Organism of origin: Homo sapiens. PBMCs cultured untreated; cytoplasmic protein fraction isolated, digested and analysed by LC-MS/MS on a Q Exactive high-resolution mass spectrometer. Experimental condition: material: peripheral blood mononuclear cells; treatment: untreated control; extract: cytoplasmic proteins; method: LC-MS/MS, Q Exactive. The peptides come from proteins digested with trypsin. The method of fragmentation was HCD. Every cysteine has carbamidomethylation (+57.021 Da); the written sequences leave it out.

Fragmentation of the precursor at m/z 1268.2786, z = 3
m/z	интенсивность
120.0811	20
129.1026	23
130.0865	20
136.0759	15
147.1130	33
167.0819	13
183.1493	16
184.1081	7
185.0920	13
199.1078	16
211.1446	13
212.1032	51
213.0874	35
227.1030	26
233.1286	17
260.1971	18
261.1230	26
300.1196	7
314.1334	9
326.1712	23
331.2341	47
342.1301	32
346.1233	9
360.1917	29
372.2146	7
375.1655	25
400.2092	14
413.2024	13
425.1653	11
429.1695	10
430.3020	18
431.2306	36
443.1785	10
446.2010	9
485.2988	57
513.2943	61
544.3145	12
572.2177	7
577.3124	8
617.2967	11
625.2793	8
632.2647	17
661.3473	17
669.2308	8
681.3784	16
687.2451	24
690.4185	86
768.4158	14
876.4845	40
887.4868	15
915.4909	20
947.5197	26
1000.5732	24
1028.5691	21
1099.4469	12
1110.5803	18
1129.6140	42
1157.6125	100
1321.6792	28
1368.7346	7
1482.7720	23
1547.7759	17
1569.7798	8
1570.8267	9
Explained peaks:
* 147.1130 = y1
* 260.1971 = y2
* 331.2341 = y3
* 430.3020 = y4
* 690.4185 = y6
* 876.4845 = y8
* 947.5197 = y9
* 1110.5803 = y10
* 1321.6792 = y12
* 661.3473 = y12^2
* 1547.7759 = y14
* 400.2092 = b3
* 513.2943 = b4
* 681.3784 = b6
* 768.4158 = b7
* 915.4909 = b8
* 1028.5691 = b9
* 1157.6125 = b10
* 1482.7720 = b13
* 129.1026 = y1-18
* 130.0865 = y1-17
* 372.2146 = a3
* 485.2988 = a4
* 887.4868 = a8
* 1000.5732 = a9
* 1129.6140 = a10
* 167.0819 = int SP-18
* 183.1493 = int IP-28
* 184.1081 = int PN-28
* 185.0920 = int SP
* 199.1078 = int EP-28
* 211.1446 = int IP
* 212.1032 = int PN
* 213.0874 = int PD
* 227.1030 = int EP
* 233.1286 = int PY-28
* 261.1230 = int PY
* 300.1196 = int DSP
* 326.1712 = int PLD
* 342.1301 = int PDE
* 346.1233 = int DET
* 360.1917 = int PYV
* 375.1655 = int PNY
* 413.2024 = int PLDS
* 431.2306 = int PYVA
* 443.1785 = int PDET
* 446.2010 = int PNYA
* 544.3145 = int PYVAI
* 572.2177 = int PDETE
* 625.2793 = int PLDSPD
* 632.2647 = int PNYAGE
* 687.2451 = int PDETED
* 120.0811 = immonium F
* 136.0759 = immonium Y
Proposed peptide: RGWIPASFLEPLDSPDETEDPEPNYAGEPYVAIK (99%)
PTMs: none; Monoisotopic mass: 3801.8050 Da; Precursor mass error: +2.4 ppm; Bond coverage: 18 of 33; Measured neutral mass: 3801.814 Da; Residues the ladder does not order: R1-W3, P5-A6, P11-D13, S14-D20, P21-E22, P23-N24, G27-E28, P29-Y30